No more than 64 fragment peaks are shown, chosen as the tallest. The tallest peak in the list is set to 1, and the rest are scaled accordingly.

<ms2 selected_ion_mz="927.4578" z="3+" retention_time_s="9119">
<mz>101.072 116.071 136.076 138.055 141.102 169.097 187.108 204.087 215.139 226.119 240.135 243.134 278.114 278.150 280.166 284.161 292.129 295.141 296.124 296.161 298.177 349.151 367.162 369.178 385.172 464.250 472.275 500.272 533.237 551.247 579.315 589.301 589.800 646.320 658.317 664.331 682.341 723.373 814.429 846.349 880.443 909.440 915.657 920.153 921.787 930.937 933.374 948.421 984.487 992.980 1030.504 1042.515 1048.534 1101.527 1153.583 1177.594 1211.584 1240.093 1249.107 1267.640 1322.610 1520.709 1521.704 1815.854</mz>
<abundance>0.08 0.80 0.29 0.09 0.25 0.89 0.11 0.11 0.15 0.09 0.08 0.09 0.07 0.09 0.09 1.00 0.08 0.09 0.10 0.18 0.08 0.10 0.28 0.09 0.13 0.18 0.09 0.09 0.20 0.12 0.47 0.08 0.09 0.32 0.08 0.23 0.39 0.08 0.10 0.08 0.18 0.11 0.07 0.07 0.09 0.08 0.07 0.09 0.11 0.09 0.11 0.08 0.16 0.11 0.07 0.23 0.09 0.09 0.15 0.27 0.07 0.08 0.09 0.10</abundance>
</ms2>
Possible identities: {"EPSAPSIPTPAYQSSPAGGHAPTPPTPAP": "90%"}
Mods: none; Molecular formula: C124H186N32O41; Mass error: +2.2 ppm; Intensity explained: 65%; Source protein: Programmed cell death 6-interacting protein (PDCD6IP, Q8WUM4); Taxon: Homo sapiens; Precursor neutral mass: 2779.352 Da
Marked peaks: immonium Q 101.072, y1 116.071, immonium Y 136.076, y2-18 169.097, y2 187.108, internal PAG 226.119, internal PTP-18 278.150, internal PSI-18 280.166, y3 284.161, internal YQ 292.129, b3-18 296.124, internal PTP 296.161, internal PSI 298.177, b4-18 367.162, b4 385.172, y5-18 464.250, b6-18 551.247, y6 579.315, internal PTPAYQ 658.317, b7-18 664.331, b7 682.341, b9 880.443, precursor-17^3 921.787, y21-17^2 992.980, b11 1048.534, b23^2 1101.527, b12 1211.584, b26-18^2 1240.093, b26^2 1249.107, y14 1267.640

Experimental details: Origin (species): Homo sapiens. Recorded for this sample: material: cells; strain: 143B.TK- and its rho0 derivative (mixed); method: SILAC labelling, Q Exactive; silac mix: rho0 cells versus parental 143B.TK- cells. Fragmentation method: HCD.